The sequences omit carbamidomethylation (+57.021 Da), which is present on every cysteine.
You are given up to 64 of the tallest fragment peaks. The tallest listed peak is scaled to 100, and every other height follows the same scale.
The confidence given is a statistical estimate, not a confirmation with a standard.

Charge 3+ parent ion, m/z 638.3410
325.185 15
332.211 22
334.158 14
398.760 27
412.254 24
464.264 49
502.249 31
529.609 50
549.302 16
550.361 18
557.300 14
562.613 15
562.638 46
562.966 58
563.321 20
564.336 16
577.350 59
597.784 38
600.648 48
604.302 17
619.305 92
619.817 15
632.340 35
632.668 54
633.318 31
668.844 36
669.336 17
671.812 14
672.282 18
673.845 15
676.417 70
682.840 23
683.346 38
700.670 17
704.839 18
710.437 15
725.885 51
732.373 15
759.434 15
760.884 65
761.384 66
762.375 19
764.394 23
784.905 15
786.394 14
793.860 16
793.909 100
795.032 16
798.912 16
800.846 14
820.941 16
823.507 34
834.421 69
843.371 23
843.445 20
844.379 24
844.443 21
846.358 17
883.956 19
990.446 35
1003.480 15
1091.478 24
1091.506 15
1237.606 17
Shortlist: {"LNVHLVPHSHDDVGFVK": "99%"}
Formula: C87H133N25O24
Calculated monoisotopic mass: 1911.9955 Da
Precursor mass error: +2.9 ppm
Intensity explained: 54%
Cleavages seen: 12 of 16
Annotation: y9 1003.480; y9^2 502.249; y11 1237.606; y11^2 619.305; y12^2 668.844; y14^2 793.909; y14^3 529.609; y15^2 843.445; y16^3 600.648; b4 464.264; b5 577.350; b6 676.417; b12^2 682.840; b13^2 732.373; b14^2 760.884; b15^2 834.421; b16^2 883.956; y7-H2O 761.384; y7-NH3 762.375; y14-H2O^2 784.905; b12-H2O^2 673.845; prec-H2O^3 632.340; prec-NH3^3 632.668; b12^2 isotope 683.346

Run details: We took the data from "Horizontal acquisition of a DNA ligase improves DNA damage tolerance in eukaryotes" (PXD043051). The sample was obtained from Adineta vaga. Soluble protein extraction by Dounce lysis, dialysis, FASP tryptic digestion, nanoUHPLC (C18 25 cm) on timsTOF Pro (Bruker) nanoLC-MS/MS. Proteolytic enzyme: trypsin. Instrument used: timsTOF Pro.